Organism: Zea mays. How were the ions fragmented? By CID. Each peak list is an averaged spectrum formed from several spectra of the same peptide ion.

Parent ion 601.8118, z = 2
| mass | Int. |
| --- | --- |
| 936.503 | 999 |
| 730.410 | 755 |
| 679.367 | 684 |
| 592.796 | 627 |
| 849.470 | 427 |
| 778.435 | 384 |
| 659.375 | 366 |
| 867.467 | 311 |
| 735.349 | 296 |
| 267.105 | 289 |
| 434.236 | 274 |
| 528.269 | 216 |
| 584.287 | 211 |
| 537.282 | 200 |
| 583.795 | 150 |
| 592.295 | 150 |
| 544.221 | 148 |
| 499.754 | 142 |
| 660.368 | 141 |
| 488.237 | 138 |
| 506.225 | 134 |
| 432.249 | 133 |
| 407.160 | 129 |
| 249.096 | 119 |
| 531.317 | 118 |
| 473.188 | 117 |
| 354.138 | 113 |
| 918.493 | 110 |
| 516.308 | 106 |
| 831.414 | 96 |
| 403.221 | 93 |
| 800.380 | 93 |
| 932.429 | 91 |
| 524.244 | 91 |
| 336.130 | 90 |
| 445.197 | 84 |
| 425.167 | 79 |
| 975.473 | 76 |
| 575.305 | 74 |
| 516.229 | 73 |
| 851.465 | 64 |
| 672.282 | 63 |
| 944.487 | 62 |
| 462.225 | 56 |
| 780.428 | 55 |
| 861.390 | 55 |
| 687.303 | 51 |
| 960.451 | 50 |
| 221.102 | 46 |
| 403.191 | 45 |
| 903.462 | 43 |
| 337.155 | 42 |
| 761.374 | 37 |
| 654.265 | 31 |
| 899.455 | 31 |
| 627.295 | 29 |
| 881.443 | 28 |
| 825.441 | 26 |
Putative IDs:
1) EHSAVYIVER (99%)
Modifications: none | Formula: C53H83N15O17 | Calculated mass: 1201.6091 Da | Residues the ladder does not order: E9-R10
Peaks accounted for:
403.221	y3
516.308	y4
679.367	y5
778.435	y6
849.470	y7
936.503	y8
537.282	y9++
267.105	b2
354.138	b3
425.167	b4
524.244	b5
687.303	b6
800.380	b7
899.455	b8
918.493	y8-H2O
528.269	y9-H2O++
249.096	b2-H2O
336.130	b3-H2O
407.160	b4-H2O
506.225	b5-H2O
881.443	b8-H2O
592.796	precursor-H2O++